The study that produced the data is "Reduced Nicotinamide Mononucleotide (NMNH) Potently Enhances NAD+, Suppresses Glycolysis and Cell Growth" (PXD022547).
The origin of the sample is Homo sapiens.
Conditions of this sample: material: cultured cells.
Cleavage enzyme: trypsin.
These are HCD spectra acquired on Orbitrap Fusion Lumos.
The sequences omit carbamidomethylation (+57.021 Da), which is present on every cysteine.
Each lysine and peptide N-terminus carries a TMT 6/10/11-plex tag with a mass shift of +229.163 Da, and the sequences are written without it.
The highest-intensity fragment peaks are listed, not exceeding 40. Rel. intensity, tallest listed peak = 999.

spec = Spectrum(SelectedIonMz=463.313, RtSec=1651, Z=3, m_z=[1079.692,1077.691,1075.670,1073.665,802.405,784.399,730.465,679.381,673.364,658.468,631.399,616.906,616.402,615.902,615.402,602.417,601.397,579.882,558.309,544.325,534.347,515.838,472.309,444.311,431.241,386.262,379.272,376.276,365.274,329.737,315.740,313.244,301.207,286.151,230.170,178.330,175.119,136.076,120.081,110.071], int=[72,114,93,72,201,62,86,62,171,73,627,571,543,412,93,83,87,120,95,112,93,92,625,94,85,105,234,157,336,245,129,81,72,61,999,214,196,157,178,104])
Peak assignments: tag ion (230.170); b_1 (301.207); b_2(2+) (329.737); y_1 (376.276); b_3(2+) (379.272); y_3 (534.347); y_4 (631.399); b_2 (658.468); y_5 (730.465)
First choice: AKVPASK (0.98)
Mods: only the fixed ones
Monoisotopic mass: 1386.9167 Da
Matched intensity: 32%
Organism: Homo sapiens
Neutral mass: 1386.917 Da
Order not shown by the fragments: A5-S6